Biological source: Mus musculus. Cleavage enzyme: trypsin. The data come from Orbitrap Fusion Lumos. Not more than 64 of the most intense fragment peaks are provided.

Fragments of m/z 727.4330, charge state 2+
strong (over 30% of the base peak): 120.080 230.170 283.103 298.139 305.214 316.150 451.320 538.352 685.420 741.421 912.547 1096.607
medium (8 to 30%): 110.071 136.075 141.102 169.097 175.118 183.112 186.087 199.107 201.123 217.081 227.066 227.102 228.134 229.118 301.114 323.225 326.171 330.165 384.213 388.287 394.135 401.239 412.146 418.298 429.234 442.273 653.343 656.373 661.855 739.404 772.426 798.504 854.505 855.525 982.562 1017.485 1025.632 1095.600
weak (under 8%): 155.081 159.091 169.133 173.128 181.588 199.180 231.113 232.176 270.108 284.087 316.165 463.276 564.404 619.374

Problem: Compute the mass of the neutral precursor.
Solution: 1452.851 Da [(m/z − 1.00728) × 2].

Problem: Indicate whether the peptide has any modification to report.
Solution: Yes, this peptide carries a TMTpro tag on K11.

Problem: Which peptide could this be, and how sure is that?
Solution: VTDLLGGLFSK(tmtpro)
How sure: 99%
Lower-ranked matches: none in contention

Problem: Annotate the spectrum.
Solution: 120.080 is imm(F), 173.128 is a_2, 183.112 is b_2-18, 201.123 is b_2, 217.081 is internal TD, 228.134 is internal LGG, 229.118 is internal DL, 298.139 is b_3-18, 305.214 is tag ion, 316.150 is b_3, 330.165 is internal TDL, 401.239 is a_4, 429.234 is b_4, 451.320 is y_1, 538.352 is y_2, 685.420 is y_3, 798.504 is y_4, 855.525 is y_5, 912.547 is y_6, 1025.632 is y_7

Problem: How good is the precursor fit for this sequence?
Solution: m/z (calc) = 727.4329; error = +0.1 ppm.

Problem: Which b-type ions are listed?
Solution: b2, b3 and b4.